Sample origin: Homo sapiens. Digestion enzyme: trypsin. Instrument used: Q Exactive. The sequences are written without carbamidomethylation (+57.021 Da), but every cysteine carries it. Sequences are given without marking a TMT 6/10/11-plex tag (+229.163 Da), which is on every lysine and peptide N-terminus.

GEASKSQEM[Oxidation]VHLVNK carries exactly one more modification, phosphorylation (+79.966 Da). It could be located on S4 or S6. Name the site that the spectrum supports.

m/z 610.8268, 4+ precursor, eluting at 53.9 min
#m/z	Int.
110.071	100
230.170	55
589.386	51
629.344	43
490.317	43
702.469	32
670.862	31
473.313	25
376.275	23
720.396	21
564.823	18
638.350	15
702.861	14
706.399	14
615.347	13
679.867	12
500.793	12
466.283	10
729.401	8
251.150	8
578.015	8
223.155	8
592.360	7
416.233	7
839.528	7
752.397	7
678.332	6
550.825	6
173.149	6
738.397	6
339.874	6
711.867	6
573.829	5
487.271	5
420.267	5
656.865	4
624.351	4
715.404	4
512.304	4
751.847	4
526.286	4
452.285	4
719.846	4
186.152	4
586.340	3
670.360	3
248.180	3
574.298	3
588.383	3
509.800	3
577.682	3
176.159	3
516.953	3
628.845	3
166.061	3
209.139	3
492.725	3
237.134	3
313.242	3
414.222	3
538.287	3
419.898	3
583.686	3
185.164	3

The signal assigned to b5++ at 466.283 and b4 at 574.298 is compatible with S6 and not with S4. Site = S6; peptide = GEASKS[Phospho]QEM[Oxidation]VHLVNK.

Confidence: 98%
Matched peaks:
* 376.275 = y1
* 490.317 = y2
* 589.386 = y3
* 702.469 = y4
* 839.528 = y5
* 420.267 = y5++
* 416.233 = b2
* 487.271 = b3
* 574.298 = b4
* 466.283 = b5++
* 678.332 = b8++
* 751.847 = b9++
* 500.793 = b6-H3PO4++
* 564.823 = b7-H3PO4++
* 629.344 = b8-H3PO4++
* 702.861 = b9-H3PO4++
* 752.397 = b10-H3PO4++
* 209.139 = int(VH-CO)
* 223.155 = int(HL-CO)
* 237.134 = int(VH)
* 251.150 = int(HL)
* 110.071 = imm H
* 230.170 = tag ion